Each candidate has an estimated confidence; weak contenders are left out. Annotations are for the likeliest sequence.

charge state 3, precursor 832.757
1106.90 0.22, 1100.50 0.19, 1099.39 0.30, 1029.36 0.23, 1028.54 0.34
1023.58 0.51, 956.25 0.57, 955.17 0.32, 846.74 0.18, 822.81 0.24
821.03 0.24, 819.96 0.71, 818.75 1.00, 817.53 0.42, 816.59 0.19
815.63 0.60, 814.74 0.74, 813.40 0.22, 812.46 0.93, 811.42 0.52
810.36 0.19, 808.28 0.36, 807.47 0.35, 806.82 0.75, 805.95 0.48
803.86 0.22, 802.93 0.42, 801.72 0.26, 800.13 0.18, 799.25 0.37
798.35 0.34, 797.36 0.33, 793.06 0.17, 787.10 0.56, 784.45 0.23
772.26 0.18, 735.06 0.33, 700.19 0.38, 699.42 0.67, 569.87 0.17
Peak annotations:
699.42: y11(2+)
735.06: y12(2+)
784.45: y13(2+)
810.36: b14(2+)
955.17: y16(2+)
1028.54: b9 or y17(2+)
1106.90: y19(2+)
Likeliest peptide: (+57.02)-NLGVFPFPVAPYPYQLC(+57.02)AVMR
Confidence: 0.35
Measured neutral mass: 2495.249 Da

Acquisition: Recorded for this sample: material: liver. The digesting enzyme was trypsin. Method used for fragmentation: CID. Expect fragment mass errors of up to 0.5 m/z.